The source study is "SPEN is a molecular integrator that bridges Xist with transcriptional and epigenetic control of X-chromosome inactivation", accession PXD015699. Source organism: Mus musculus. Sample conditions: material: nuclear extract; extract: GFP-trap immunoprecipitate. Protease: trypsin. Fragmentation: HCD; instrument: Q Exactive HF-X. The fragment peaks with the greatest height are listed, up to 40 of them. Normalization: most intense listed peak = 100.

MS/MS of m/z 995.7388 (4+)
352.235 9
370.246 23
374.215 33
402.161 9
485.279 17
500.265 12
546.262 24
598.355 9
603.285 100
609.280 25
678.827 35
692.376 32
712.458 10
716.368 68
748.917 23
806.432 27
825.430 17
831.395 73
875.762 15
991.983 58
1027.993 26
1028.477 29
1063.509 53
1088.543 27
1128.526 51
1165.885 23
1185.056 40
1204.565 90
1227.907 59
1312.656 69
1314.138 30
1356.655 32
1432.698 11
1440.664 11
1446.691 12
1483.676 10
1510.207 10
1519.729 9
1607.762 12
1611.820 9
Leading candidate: GLKADLMDRLQAALDNEAGGRPAMEPGNGSLDLGGDAAGR, 0.90
Elemental formula: C163H271N53O59S2 | Precursor mass error: -0.4 ppm | Cleavages seen: 17 of 39 | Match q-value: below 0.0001 | Species: Mus musculus | Measured neutral mass: 3978.926 Da
Peaks accounted for:
374.215,y4
546.262,y6
603.285,y7
716.368,y8
831.395,y9
1088.543,y12
1356.655,y15
678.827,y15++
1027.993,y22++
1063.509,y23++
1185.056,y25++
1165.885,y35+++
1227.907,y37+++
370.246,b4
485.279,b5
598.355,b6
692.376,b13++
748.917,b14++
806.432,b15++
991.983,b19++
1312.656,b25++
1446.691,b28++
352.235,b4-H2O
1510.207,b30-NH3++